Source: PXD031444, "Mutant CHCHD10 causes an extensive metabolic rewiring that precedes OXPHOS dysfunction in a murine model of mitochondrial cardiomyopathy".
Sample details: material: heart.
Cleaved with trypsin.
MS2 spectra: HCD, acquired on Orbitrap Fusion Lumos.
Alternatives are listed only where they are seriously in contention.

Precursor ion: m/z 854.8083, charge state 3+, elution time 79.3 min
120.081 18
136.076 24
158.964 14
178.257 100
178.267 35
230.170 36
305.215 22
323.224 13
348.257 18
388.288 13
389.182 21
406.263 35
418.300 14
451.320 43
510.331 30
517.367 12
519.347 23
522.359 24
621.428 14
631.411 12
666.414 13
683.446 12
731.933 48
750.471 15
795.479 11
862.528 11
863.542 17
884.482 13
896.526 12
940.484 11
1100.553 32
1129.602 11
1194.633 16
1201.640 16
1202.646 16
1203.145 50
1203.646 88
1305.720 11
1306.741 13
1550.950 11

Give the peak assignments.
{"120.081": "imm F", "305.215": "tag ion", "406.263": "b1", "451.320": "y1", "510.331": "y6(2+)", "519.347": "b2", "522.359": "y2", "621.428": "y3", "666.414": "b3", "731.933": "y10(2+)", "750.471": "y4", "884.482": "b4", "940.484": "y13-NH3(2+)", "1100.553": "b6"}

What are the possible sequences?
{"[+304.2071]-TIFW[+31.9898]TDSQLDRIEVAK[+304.2071]": 0.90}

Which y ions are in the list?
y1, y2, y3, y4, y6 and y10.